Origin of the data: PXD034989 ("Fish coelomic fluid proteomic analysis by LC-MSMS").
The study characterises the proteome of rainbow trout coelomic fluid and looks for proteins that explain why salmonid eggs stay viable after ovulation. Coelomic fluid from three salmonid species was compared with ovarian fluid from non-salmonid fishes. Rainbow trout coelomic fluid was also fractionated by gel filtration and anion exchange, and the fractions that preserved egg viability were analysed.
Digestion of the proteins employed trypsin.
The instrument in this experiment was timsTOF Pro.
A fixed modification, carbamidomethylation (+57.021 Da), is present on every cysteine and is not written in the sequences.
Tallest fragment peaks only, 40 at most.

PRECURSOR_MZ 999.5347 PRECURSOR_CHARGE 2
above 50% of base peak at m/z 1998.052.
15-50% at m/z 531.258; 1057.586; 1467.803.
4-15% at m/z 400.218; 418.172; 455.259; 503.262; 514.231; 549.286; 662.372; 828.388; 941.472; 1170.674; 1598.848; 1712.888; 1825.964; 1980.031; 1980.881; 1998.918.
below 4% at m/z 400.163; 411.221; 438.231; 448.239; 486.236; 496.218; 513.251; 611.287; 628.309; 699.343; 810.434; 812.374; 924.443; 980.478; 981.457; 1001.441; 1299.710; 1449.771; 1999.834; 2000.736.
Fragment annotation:
| m/z | ion |
|---|---|
| 448.239 | y4 |
| 549.286 | y5 |
| 662.372 | y6 |
| 1057.586 | y10 |
| 1170.674 | y11 |
| 1299.710 | y12 |
| 1467.803 | y14 |
| 1598.848 | y15 |
| 1712.888 | y16 |
| 1825.964 | y17 |
| 400.218 | b4 |
| 531.258 | b5 |
| 628.309 | b6 |
| 699.343 | b7 |
| 828.388 | b8 |
| 941.472 | b9 |
| 1449.771 | b14 |
| 513.251 | b5-H2O |
| 514.231 | b5-NH3 |
| 611.287 | b6-NH3 |
| 924.443 | b9-NH3 |
| 980.478 | b10-H2O |
| 503.262 | a5 |
| 1998.052 | precursor |
| 411.221 | internal PAEL |
Assignment: TAINMPAELGPQIITAETK (very high, 99%)
PTMs: none
Backbone bonds with an ion: 11 of 18
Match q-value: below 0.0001
Precursor neutral mass: 1997.055 Da
Residues whose order the peaks leave open: T1-A2, G10-I13, A16-K19